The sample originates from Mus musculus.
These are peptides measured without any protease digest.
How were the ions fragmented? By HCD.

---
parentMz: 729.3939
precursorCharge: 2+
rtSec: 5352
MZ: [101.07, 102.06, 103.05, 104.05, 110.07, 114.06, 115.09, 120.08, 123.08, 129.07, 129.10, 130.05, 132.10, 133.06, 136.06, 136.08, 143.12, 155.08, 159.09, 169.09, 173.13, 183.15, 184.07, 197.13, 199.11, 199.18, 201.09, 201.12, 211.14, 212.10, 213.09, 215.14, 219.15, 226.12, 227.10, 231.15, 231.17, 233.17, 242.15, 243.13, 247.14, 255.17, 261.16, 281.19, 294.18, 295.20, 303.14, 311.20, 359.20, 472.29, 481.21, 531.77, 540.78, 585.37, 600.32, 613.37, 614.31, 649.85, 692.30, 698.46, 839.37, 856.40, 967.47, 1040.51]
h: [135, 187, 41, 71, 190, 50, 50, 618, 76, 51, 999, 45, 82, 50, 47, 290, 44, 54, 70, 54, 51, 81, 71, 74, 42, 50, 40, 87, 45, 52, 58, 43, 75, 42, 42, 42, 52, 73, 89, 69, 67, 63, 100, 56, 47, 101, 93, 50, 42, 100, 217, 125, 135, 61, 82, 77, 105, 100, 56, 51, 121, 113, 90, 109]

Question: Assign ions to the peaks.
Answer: 132.10 (y1) | 231.17 (y2) | 481.21 (b5) | 692.30 (b7) | 839.37 (b8) | 967.47 (b9) | 540.78 (b10^2) | 614.31 (b11^2) | 531.77 (b10-18^2) | 120.08 (Imm-F)

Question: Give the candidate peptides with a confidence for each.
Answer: PPNGDPNFKLFVI (prob. 0.99)

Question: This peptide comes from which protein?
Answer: Far upstream element-binding protein 2 (Khsrp, Q3U0V1), residues 466 to 478.

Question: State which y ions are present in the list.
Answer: y1 and y2.